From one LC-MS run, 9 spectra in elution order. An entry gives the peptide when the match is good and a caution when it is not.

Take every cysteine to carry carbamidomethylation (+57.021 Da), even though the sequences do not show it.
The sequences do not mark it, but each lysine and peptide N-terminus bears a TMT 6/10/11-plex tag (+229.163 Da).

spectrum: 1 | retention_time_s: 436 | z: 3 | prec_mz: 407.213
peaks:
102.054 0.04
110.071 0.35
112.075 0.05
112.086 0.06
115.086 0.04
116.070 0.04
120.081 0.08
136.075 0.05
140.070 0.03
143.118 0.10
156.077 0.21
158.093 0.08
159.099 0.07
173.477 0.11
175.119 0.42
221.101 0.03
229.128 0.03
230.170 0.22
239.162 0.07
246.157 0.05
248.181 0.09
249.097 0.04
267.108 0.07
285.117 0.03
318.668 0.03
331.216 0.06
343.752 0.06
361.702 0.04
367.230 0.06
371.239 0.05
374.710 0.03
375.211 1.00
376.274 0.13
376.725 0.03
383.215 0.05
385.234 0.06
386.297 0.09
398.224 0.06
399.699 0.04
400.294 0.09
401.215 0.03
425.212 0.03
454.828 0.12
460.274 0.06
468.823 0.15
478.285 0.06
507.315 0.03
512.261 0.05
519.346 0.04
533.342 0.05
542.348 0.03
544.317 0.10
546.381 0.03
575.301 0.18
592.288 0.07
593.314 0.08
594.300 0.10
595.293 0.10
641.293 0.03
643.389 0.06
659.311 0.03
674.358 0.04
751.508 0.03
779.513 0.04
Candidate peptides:
1. TFTEEHAR - 0.95
Ions assigned:
y1: 175.119
Imm-H: 110.071
whole tag: 230.170
Imm-F: 120.081
y1-17: 158.093
b2: 478.285
Imm-R-17: 112.086
b2-18: 460.274
b1: 331.216
y2: 246.157
y3: 383.215
y4: 512.261
Imm-E: 102.054
p-18(3+): 401.215
y5: 641.293
y2-17: 229.128

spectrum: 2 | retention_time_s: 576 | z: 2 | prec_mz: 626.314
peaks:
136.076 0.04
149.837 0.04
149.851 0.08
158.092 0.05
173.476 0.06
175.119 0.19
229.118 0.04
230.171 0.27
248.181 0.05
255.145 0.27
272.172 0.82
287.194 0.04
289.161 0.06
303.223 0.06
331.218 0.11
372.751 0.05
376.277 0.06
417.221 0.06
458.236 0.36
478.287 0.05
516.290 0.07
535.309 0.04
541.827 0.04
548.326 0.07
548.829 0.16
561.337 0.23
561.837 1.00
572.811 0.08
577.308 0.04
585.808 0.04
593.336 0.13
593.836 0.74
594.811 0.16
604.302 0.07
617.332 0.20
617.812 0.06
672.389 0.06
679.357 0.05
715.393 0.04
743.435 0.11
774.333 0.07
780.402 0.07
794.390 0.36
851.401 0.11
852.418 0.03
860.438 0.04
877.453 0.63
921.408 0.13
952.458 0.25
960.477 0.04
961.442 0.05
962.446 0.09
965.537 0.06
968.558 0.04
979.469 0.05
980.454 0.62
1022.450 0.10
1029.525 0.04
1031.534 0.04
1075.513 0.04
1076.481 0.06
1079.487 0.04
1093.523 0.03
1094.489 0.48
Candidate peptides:
1. TFGGSDGEPR - 0.98
Ions assigned:
y2: 272.172
b8: 980.454
y4: 458.236
b6: 794.390
whole tag: 230.171
y2-17: 255.145
a8: 952.458
y1: 175.119
y9: 921.408
b1: 331.218
b8-18: 962.446
y8: 774.333
a1: 303.223
b2: 478.287
y1-17: 158.092
b5: 679.357
b3: 535.309

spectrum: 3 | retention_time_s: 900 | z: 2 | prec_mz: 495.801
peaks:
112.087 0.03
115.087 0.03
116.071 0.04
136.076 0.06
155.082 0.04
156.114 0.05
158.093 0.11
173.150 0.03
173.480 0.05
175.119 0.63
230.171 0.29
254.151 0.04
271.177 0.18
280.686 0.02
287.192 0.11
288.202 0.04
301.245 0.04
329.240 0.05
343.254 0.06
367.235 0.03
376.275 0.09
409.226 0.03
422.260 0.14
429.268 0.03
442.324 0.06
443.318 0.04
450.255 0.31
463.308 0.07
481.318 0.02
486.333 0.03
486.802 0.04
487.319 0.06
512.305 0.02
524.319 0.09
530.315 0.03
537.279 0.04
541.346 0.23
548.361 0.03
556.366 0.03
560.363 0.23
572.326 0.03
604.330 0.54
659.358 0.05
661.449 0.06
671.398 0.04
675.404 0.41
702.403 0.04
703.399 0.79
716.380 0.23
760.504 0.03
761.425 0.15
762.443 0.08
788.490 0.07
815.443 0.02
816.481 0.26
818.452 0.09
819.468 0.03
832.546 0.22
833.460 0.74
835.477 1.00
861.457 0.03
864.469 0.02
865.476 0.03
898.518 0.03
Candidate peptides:
1. GYPGVLR - 0.40
Ions assigned:
b5: 703.399
y1: 175.119
b4: 604.330
a5: 675.404
b2: 450.255
whole tag: 230.171
b6: 816.481
y5: 541.346
y5(2+): 271.177
a2: 422.260
b1: 287.192
y1-17: 158.093
y5-17: 524.319
a6: 788.490
Imm-Y: 136.076
internal PGV: 254.151
internal PG: 155.082
y2: 288.202
internal PGVL: 367.235
Imm-R-17: 112.087

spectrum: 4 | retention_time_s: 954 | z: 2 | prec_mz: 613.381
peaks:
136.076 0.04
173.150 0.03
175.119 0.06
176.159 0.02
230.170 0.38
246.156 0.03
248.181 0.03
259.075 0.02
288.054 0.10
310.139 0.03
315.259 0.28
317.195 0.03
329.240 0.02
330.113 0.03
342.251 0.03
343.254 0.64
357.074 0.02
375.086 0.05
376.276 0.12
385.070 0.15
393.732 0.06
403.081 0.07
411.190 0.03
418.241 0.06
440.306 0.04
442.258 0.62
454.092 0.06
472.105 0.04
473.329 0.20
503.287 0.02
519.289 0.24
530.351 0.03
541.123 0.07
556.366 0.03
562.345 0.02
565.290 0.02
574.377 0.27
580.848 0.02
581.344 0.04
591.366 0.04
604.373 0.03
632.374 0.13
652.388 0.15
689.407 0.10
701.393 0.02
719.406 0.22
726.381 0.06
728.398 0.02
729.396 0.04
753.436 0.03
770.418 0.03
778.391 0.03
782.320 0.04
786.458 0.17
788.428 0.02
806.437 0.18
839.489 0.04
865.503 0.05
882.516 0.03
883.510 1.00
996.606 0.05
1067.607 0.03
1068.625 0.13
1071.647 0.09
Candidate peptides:
1. LPPDTPK - 0.95
Ions assigned:
y6: 883.510
b1: 343.254
y6(2+): 442.258
whole tag: 230.170
a1: 315.259
y3: 574.377
y2: 473.329
y5: 786.458
b4: 652.388
y1: 376.276
y4: 689.407
y5(2+): 393.732
y6-18: 865.503
b2: 440.306
p-18(2+): 604.373
internal PPD: 310.139
y3-18: 556.366
b5: 753.436
internal PPDT: 411.190

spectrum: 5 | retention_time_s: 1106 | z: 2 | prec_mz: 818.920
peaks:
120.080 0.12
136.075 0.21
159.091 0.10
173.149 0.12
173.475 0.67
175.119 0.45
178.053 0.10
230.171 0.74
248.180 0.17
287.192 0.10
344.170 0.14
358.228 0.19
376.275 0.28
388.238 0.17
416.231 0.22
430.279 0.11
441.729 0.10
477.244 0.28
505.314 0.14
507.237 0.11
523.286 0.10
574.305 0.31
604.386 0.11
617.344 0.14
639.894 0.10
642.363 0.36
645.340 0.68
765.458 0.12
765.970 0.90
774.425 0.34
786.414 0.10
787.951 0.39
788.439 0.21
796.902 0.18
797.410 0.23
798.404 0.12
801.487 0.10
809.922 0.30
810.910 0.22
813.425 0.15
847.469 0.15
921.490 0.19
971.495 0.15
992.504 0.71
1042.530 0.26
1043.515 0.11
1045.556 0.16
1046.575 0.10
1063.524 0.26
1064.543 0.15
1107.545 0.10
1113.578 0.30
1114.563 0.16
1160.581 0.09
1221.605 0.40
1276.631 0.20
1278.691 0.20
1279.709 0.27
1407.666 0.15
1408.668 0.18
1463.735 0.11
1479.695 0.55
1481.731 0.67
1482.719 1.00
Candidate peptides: unidentified

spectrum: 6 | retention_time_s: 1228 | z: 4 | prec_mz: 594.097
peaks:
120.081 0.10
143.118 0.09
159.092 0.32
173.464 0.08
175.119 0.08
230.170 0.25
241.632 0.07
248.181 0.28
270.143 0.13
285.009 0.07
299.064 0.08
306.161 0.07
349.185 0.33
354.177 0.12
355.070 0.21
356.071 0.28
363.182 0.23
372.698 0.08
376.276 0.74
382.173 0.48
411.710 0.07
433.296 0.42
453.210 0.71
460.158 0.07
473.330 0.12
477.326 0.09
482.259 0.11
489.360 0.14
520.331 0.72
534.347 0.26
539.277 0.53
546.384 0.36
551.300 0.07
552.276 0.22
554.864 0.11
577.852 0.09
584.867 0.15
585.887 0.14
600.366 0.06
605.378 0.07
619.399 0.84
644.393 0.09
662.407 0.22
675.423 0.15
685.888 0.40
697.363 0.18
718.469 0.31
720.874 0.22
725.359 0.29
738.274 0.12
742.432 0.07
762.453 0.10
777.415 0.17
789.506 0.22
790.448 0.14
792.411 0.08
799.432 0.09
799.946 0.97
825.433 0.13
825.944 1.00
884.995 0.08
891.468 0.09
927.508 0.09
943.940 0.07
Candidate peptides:
1. HKDTTLTDIDIGAGTK - 0.98
Ions assigned:
b10(2+): 799.946
y1: 376.276
b8(2+): 685.888
y3: 534.347
whole tag: 230.170
y5: 662.407
b6(2+): 577.852
y2: 477.326
y5-18: 644.393
b12(2+): 884.995
y4: 605.378
y9-17(2+): 551.300
b9(2+): 742.432

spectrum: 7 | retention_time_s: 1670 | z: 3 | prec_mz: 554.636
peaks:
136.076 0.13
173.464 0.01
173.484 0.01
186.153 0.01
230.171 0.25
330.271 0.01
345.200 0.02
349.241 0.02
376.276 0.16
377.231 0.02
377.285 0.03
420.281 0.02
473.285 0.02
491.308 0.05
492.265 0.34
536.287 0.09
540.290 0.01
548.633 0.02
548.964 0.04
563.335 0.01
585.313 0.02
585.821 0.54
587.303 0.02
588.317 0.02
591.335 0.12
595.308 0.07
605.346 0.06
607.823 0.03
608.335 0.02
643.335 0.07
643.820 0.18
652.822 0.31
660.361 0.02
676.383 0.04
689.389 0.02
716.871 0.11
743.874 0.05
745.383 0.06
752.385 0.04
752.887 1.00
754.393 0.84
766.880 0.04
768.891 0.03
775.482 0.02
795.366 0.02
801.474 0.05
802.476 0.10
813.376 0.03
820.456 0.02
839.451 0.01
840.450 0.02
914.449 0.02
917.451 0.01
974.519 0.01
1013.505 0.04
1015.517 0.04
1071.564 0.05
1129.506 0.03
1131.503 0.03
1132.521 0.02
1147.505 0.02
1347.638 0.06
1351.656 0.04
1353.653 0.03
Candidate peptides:
1. DFLARCFM(+15.99)K - 0.40
Ions assigned:
y7(2+): 585.821
b2: 492.265
whole tag: 230.171
b8(2+): 643.820
y1: 376.276
b3: 605.346
p-17(3+): 548.964
b4: 676.383
y4-17: 813.376
p-18(3+): 548.633
b1: 345.200
b6-18: 974.519

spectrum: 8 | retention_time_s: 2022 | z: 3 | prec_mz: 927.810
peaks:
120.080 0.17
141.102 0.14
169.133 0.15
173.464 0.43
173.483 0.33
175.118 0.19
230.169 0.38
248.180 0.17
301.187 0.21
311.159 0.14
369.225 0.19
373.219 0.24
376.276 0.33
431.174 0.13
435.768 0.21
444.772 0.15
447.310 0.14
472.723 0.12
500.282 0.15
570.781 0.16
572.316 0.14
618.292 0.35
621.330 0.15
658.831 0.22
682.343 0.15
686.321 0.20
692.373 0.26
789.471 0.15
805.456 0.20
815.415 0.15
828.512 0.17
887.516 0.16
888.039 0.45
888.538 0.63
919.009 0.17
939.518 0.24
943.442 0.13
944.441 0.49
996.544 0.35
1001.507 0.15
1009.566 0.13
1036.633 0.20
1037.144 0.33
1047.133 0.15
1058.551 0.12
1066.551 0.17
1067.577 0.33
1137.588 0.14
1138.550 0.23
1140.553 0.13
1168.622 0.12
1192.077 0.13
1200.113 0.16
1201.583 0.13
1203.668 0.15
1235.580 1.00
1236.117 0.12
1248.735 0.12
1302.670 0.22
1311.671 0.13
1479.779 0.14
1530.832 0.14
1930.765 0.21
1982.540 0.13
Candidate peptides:
1. AFAYDM(+15.99)PVFLADGAAGPGTALPEVR - 0.90
Ions assigned:
b6: 944.441
whole tag: 230.169
y10: 996.544
y11: 1067.577
y9: 939.518
y1: 175.118
Imm-F: 120.080
y15-18(2+): 682.343
y4: 500.282
b8: 1140.553

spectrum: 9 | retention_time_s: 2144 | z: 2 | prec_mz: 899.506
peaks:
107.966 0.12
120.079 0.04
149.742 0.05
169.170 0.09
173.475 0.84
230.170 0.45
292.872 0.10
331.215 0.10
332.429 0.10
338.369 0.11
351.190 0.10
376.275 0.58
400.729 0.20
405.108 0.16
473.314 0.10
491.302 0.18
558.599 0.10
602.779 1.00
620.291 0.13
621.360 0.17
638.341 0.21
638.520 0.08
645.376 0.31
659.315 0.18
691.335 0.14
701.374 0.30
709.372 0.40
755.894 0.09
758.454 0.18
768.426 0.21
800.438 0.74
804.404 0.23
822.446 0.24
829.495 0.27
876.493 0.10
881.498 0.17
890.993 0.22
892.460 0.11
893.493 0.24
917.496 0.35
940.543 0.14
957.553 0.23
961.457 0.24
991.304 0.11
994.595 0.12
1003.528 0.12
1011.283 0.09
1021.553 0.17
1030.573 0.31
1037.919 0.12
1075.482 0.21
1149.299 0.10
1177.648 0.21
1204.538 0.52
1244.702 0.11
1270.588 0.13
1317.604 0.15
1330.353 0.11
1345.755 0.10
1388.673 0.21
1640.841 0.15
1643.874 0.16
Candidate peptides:
1. TECALLLFMNK - 0.95
Ions assigned:
y1: 376.275
whole tag: 230.170
b6: 917.496
b7: 1030.573
b5: 804.404
p-17(2+): 890.993
b8: 1177.648
y4: 768.426
y3: 621.360
b4: 691.335
b3: 620.291
y6: 994.595
b1: 331.215
Imm-F: 120.079

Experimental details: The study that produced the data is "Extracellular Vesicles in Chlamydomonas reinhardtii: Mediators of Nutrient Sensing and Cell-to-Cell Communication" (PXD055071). The specimen is from Chlamydomonas reinhardtii. Sample details: material: extracellular vesicles from culture medium. For digestion, trypsin was used. Acquisition: HCD on Orbitrap Fusion.